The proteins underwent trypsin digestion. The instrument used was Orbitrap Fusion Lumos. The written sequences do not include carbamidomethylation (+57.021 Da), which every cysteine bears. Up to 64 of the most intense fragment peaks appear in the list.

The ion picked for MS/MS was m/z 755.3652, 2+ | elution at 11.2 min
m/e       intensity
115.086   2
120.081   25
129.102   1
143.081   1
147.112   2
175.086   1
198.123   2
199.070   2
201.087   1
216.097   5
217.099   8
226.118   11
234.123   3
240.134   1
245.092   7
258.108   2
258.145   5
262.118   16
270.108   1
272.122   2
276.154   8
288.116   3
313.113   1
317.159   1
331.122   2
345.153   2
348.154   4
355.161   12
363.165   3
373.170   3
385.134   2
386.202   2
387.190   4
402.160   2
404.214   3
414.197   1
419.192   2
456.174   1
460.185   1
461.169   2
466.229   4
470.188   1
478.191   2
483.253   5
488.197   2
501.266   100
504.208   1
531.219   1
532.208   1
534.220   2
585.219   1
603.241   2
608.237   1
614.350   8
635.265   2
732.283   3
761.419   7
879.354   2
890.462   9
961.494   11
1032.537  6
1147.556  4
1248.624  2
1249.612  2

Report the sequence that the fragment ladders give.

Charge 2+ and m/z 755.3652 put the neutral mass of the precursor at 1508.716 Da.

The y ladder begins at 19.018 (water plus a proton) and is read from the C-terminus:
y1 147.112: +128.094 = K
y2 276.154: +129.042 = E
y3 404.214: +128.060 = Q
y4 501.266: +97.052 = P
y5 614.350: +113.084 = L/I
y6 761.419: +147.069 = F
y7 890.462: +129.043 = E
y8 961.494: +71.032 = A
y9 1032.537: +71.043 = A
y10 1147.556: +115.019 = D
MH+ - last y ion: 362.17 = residues not identified by this step

b series read N-terminus first; origin at a proton (1.007):
b2 262.118: +261.111 = a gap that may be F + N (this step gives no order)
b3 363.165: +101.047 = T
b4 478.191: +115.026 = D

So far the sequence reads {261.111}TDAAEFLPQEK, with masses in place of the unread parts. Each L may be isoleucine.

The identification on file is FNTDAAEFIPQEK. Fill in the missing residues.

261.111: FN, 261.111 by calculation
The peptide's calculated mass is 1508.715 Da.

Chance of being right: 0.98
Fragment annotation:
ion	m/z
internal-AA-CO	115.086
imm(F)	120.081
y1-H2O+	129.102
internal-AA	143.081
y1+	147.112
internal-PQ-CO	198.123
internal-AE	201.087
internal-NT	216.097
internal-PQ	226.118
a2+	234.123
b2-NH3+	245.092
internal-QE	258.108
y2-H2O+	258.145
b2+	262.118
internal-TDA-H2O	270.108
internal-AAE	272.122
y2+	276.154
internal-TDA	288.116
internal-NTD-H2O	313.113
internal-NTD	331.122
b3-H2O+	345.153
internal-AEF	348.154
internal-PQE	355.161
b3+	363.165
y3-H2O+	386.202
y3-NH3+	387.190
internal-NTDA	402.160
y3+	404.214
internal-AAEF	419.192
b4-H2O+	460.185
b4-NH3+	461.169
b4+	478.191
y4-H2O+	483.253
y4+	501.266
b5-H2O+	531.219
b5-NH3+	532.208
b6-NH3+	603.241
y5+	614.350
b7-NH3+	732.283
y6+	761.419
b8-NH3+	879.354
y7+	890.462
y8+	961.494
y9+	1032.537
y10+	1147.556
y11+	1248.624